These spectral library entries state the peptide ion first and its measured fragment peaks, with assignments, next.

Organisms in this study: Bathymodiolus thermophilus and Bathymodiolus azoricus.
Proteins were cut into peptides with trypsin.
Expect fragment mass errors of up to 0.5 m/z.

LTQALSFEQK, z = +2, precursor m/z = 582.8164
- {215.1, 0.08} b2
- {275.0, 0.05}
- {298.3, 0.04}
- {325.4, 0.07}
- {343.4, 0.05}
- {354.3, 0.09}
- {386.2, 0.09} y3-H2O or a4
- {404.4, 0.08} y3
- {414.4, 0.18} b4
- {420.3, 0.03}
- {464.6, 0.03}
- {467.0, 0.37} y8-H2O++
- {470.4, 0.18}
- {476.0, 0.52} y8++
- {482.4, 0.03}
- {483.3, 0.03}
- {499.4, 0.04}
- {502.3, 0.03}
- {509.3, 0.10} b5-H2O
- {510.3, 0.04}
- {515.4, 0.03}
- {518.1, 0.07}
- {526.5, 0.09} y9++
- {527.3, 0.27} b5
- {528.3, 0.05} b5 13C
- {531.4, 0.03}
- {534.5, 0.05}
- {538.5, 0.03}
- {539.5, 0.03}
- {551.3, 0.24} y4
- {552.3, 0.03} y4 13C
- {560.4, 0.03}
- {564.4, 0.15}
- {565.4, 0.28}
- {568.2, 0.03}
- {570.6, 0.06}
- {571.7, 0.04}
- {574.0, 1.00} precursor-H2O++
- {574.9, 0.08}
- {592.4, 0.03}
- {596.4, 0.05} b6-H2O
- {614.4, 0.03} b6
- {620.4, 0.04}
- {621.3, 0.04} y5-NH3
- {638.4, 0.62} y5
- {639.4, 0.15} y5 13C
- {662.4, 0.05}
- {743.5, 0.05} b7-H2O
- {751.5, 0.39} y6
- {752.5, 0.16} y6 13C
- {759.6, 0.03}
- {760.4, 0.03}
- {761.6, 0.04} b7
- {762.6, 0.03}
- {817.2, 0.03}
- {822.4, 0.35} y7
- {823.5, 0.11} y7 13C
- {890.6, 0.03} b8
- {933.5, 0.04} y8-NH3
- {950.5, 0.21} y8
- {951.6, 0.11} y8 13C
- {963.4, 0.05}
- {1018.5, 0.04} b9
- {1019.6, 0.04}
Probability correct: 99%

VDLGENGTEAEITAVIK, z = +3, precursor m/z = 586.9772
- {323.0, 0.16} y6++
- {359.4, 0.15} y3
- {372.5, 0.46}
- {430.3, 0.48} y4
- {431.4, 0.18} y4 13C
- {449.9, 0.15}
- {458.5, 0.20} b9++
- {463.7, 0.21}
- {473.1, 0.17}
- {474.0, 0.18}
- {477.6, 0.47}
- {493.6, 0.21}
- {498.7, 0.17}
- {499.6, 0.64}
- {506.5, 0.15}
- {508.0, 0.58}
- {515.5, 0.33}
- {531.4, 0.58} y5
- {534.9, 0.21}
- {536.3, 0.16}
- {549.5, 0.28} b11-H2O++
- {556.9, 0.17}
- {558.4, 0.31} b11++
- {559.3, 0.19}
- {567.0, 0.21}
- {568.8, 0.23}
- {569.5, 0.38}
- {570.4, 0.32}
- {571.4, 0.31}
- {575.4, 0.67}
- {577.7, 0.31}
- {578.6, 0.16}
- {605.9, 0.19} b12-H2O++
- {606.9, 0.18}
- {614.8, 0.24}
- {624.1, 0.18}
- {628.6, 0.17}
- {644.5, 1.00} y6
- {645.5, 0.22} y6 13C
- {656.4, 0.36} b13-H2O++
- {665.3, 0.26} b13++
- {666.0, 0.19}
- {673.9, 0.19}
- {692.1, 0.46} b14-H2O++
- {707.6, 0.16}
- {716.7, 0.32} y14++
- {743.5, 0.50}
- {744.5, 0.62}
- {745.5, 0.25}
- {750.2, 0.31} b15++
- {751.1, 0.22}
- {763.7, 0.26}
- {764.8, 0.30}
- {773.3, 0.54} y15++
- {774.5, 0.36}
- {807.1, 0.67} b16++
- {807.9, 0.16}
- {830.1, 0.21}
- {844.6, 0.19} y8
- {915.5, 0.27} b9
- {969.5, 0.22}
- {974.5, 0.19}
- {986.4, 0.17} b10
- {1115.6, 0.34} b11
Probability correct: 99%

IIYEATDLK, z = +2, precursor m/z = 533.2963
- {185.2, 0.04}
- {199.2, 0.17} a2
- {200.2, 0.02}
- {213.2, 0.06}
- {215.3, 0.01}
- {217.1, 0.01}
- {227.2, 0.17} b2
- {228.2, 0.02}
- {260.3, 0.04} y2
- {310.3, 0.02}
- {330.3, 0.01}
- {345.5, 0.02}
- {375.4, 0.02}
- {390.4, 0.03} b3
- {399.4, 0.02}
- {411.4, 0.01}
- {420.4, 0.08} y7++
- {425.2, 0.02}
- {425.9, 0.01}
- {447.2, 0.01}
- {476.4, 0.05} y4
- {477.4, 0.01} y4 13C
- {483.5, 0.03}
- {484.4, 0.01}
- {512.2, 0.01}
- {514.3, 0.02}
- {515.4, 0.03}
- {519.3, 0.03} b4
- {520.4, 0.02}
- {521.6, 0.02}
- {524.1, 0.10} precursor-H2O++
- {524.8, 0.04}
- {547.4, 0.05} y5
- {553.3, 0.02}
- {577.0, 0.01}
- {580.0, 0.01}
- {590.4, 0.02}
- {632.5, 0.01}
- {639.1, 0.01}
- {666.5, 0.04}
- {667.5, 0.02}
- {676.5, 0.10} y6
- {677.4, 0.02} y6 13C
- {686.1, 0.02}
- {691.5, 0.01}
- {723.5, 0.01}
- {735.5, 0.03}
- {736.4, 0.02}
- {755.6, 0.01}
- {795.5, 0.01}
- {804.4, 0.02}
- {806.5, 0.05} b7
- {807.6, 0.02} b7 13C
- {821.5, 0.01}
- {839.5, 1.00} y7
- {840.5, 0.33} y7 13C
- {850.5, 0.01}
- {852.5, 0.27}
- {853.5, 0.12}
- {854.5, 0.02}
- {919.6, 0.01}
- {952.5, 0.02} y8
- {953.6, 0.02} y8 13C
- {965.6, 0.01}
Probability correct: 99%